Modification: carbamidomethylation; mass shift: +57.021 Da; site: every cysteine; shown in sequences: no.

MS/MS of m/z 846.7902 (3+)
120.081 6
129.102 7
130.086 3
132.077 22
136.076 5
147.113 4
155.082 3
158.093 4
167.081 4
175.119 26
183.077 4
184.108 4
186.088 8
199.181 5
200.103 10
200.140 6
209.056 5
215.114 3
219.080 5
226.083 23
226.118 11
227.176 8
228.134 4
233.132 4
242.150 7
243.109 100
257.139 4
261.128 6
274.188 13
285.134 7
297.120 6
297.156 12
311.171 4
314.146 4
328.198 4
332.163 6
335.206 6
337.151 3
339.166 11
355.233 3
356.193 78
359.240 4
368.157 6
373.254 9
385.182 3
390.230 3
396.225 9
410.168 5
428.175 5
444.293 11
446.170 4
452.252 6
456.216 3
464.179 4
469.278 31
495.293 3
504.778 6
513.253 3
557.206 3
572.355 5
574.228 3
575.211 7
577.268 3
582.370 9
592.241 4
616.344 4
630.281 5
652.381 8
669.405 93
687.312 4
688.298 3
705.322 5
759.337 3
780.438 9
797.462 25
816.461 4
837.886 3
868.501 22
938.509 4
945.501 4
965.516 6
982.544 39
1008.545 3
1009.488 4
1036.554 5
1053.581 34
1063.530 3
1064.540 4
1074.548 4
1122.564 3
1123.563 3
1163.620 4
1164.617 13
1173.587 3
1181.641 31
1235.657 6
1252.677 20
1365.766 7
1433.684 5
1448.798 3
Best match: NQILIQSGTAM(ox)LAQANAQPQAVVR
Confidence: 99%
PTMs: oxidation on M11 | Chemical formula: C107H184N34O35S | Bond coverage: 15 of 23 | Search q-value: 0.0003 | Protein: Flagellin (TDE_1475, Q73MN3) | Residues whose order the peaks leave open: N1-Q2, I5-M11, A17-Q18
What each peak is:
| m/z | ion |
|---|---|
| 243.109 | b2 |
| 669.405 | y6 |
| 356.193 | b3 |
| 982.544 | y9 |
| 1053.581 | y10 |
| 1181.641 | y11 |
| 469.278 | b4 |
| 175.119 | y1 |
| 226.083 | b2-NH3 |
| 868.501 | y8 |
| 1252.677 | y12 |
| 274.188 | y2 |
| 1164.617 | y11-NH3 |
| 297.156 | internal AQP |
| 339.166 | b3-NH3 |
| 226.118 | internal QP |
| 444.293 | y4 |
| 200.103 | internal AQ |
| 373.254 | y3 |
| 396.225 | internal PQAV |
| 652.381 | y6-NH3 |
| 186.088 | internal AN |
| 227.176 | internal IL |
| 242.150 | internal QI |
| 1365.766 | y13 |
| 452.252 | b4-NH3 |
| 335.206 | y6++ |
| 1235.657 | y12-NH3 |
| 261.128 | internal M(ox)L |
| 965.516 | y9-NH3 |
| 332.163 | internal AM(ox)L |
| 219.080 | internal AM(ox) |
| 199.181 | internal IL-CO |
| 572.355 | y5 |
| 1036.554 | y10-NH3 |
| 233.132 | internal M(ox)L-CO |
| 328.198 | a3 |
| 158.093 | y1-NH3 |
| 314.146 | internal QAN |
| 385.182 | internal AQAN |
| 1008.545 | b10-H2O |
| 215.114 | a2 |
| 1173.587 | b11 |
| 1448.798 | y14-CH4SO |
| 355.233 | internal QIL |
| 495.293 | internal PQAVV |

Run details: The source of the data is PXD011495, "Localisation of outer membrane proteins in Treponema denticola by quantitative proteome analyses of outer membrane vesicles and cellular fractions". This sample is of Treponema denticola ATCC 35405 origin. enzyme=trypsin. Spectra were acquired by HCD fragmentation; the instrument was Q Exactive.